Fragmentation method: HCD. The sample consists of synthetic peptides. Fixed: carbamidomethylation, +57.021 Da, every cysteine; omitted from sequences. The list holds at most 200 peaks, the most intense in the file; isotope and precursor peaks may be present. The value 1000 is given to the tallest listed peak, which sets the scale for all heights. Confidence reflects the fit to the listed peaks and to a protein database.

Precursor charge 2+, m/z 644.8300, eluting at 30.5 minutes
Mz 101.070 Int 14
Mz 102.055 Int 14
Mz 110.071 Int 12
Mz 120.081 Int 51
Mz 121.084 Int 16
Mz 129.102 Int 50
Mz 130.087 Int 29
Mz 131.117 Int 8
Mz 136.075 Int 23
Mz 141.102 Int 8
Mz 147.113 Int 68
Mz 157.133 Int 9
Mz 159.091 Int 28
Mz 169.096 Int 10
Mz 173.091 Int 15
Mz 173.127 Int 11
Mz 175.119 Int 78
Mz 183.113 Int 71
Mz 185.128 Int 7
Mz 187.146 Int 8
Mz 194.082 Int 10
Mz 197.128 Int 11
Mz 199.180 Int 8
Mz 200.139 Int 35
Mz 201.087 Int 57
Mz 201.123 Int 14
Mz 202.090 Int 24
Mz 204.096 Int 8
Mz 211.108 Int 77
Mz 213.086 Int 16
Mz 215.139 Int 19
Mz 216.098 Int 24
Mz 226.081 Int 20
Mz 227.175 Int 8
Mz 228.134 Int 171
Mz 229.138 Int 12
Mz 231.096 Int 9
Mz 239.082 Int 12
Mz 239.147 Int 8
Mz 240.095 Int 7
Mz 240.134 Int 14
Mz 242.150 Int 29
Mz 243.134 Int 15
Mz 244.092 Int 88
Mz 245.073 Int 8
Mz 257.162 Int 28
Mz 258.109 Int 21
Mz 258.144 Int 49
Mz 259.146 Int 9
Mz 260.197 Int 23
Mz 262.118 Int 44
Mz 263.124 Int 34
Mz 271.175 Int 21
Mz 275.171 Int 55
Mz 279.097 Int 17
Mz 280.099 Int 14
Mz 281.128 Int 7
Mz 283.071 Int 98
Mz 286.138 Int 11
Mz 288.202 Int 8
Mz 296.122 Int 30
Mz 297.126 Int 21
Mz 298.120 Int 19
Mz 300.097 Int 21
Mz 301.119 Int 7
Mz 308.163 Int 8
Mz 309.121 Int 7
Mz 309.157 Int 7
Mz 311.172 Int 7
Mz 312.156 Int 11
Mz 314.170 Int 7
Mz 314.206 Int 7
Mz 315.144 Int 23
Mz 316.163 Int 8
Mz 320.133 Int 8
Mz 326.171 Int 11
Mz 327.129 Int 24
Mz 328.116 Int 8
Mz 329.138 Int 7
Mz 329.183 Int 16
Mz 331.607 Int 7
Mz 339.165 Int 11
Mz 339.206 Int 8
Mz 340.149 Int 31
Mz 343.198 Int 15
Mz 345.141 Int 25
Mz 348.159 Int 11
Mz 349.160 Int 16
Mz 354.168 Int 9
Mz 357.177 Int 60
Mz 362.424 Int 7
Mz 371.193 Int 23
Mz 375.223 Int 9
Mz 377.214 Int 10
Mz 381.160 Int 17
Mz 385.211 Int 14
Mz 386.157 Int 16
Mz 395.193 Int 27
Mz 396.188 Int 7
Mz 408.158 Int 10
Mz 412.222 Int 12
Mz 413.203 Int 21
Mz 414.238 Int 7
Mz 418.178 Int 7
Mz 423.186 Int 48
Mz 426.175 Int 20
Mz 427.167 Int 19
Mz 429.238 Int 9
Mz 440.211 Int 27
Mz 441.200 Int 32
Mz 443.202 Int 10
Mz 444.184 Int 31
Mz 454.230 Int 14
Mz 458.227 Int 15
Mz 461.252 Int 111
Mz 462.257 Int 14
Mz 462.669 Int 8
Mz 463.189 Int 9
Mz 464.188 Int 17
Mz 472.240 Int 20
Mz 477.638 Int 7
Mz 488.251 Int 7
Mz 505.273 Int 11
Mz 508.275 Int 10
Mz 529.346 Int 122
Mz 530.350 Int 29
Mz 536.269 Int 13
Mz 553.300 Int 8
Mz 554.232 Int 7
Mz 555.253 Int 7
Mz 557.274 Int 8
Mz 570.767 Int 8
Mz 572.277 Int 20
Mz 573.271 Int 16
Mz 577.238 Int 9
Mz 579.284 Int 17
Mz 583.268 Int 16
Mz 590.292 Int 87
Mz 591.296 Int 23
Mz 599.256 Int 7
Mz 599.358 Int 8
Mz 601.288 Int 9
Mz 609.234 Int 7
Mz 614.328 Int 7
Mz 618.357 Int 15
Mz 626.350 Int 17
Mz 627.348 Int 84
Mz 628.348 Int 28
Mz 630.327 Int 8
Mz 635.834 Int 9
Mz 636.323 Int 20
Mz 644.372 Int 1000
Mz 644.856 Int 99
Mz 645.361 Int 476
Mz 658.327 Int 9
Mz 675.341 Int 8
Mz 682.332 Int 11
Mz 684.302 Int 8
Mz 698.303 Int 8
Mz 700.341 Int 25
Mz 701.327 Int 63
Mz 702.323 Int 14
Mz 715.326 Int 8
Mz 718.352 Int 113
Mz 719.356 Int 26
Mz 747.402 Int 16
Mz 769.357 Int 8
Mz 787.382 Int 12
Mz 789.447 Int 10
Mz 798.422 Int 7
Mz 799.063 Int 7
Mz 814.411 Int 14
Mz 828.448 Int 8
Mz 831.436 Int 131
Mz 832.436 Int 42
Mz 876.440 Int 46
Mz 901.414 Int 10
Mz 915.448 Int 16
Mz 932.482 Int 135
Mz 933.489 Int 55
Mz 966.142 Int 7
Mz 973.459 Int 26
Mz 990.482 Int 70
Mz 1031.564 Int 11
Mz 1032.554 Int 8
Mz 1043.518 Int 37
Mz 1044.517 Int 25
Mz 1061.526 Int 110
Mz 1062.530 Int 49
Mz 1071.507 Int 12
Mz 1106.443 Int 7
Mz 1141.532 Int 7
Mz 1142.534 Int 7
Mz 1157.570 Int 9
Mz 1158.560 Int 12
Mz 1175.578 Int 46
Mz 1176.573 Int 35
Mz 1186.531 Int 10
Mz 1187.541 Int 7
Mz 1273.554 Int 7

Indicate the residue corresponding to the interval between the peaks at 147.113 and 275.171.
Delta = 128.058; match: glutamine (Q) (residue mass 128.059).

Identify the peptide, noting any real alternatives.
LNETLQEWQK (0.99)

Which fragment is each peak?
imm. Q 101.070
imm. E 102.055
y1-H2O 129.102
y1-NH3 130.087
y1 147.113
imm. W 159.091
internal TL-CO 187.146
internal TL-H2O 197.128
a2 200.139
b2-NH3 211.108
internal ET-H2O 213.086
internal TL 215.139
internal NE-CO 216.098
internal NE-H2O 226.081
b2 228.134
b2 isotope 229.138
internal ET 231.096
internal LQ 242.150
internal NE 244.092
y2-H2O 257.162
internal QE 258.109
y2-NH3 258.144
y2-NH3 isotope 259.146
y2 275.171
internal WQ 315.144
internal NET-H2O 327.129
a3 329.183
b3-H2O 339.165
b3-NH3 340.149
internal TLQ 343.198
internal NET 345.141
b3 357.177
internal LQE 371.193
b4-H2O 440.211
b4-NH3 441.200
b4 458.227
y3 461.252
y3 isotope 462.257
internal ETLQ 472.240
b5-H2O 553.300
internal LQEW 557.274
y4-H2O 572.277
y4-NH3 573.271
y9-H2O++ 579.284
y4 590.292
y4 isotope 591.296
p-NH3++ 636.323
y5-H2O 700.341
y5-NH3 701.327
y5 718.352
y5 isotope 719.356
y6-NH3 814.411
y6 831.436
y6 isotope 832.436
y7-NH3 915.448
y7 932.482
y7 isotope 933.489
y8-H2O 1043.518
y8-H2O isotope 1044.517
y8 1061.526
y8 isotope 1062.530
y9-H2O 1157.570
y9 1175.578
y9 isotope 1176.573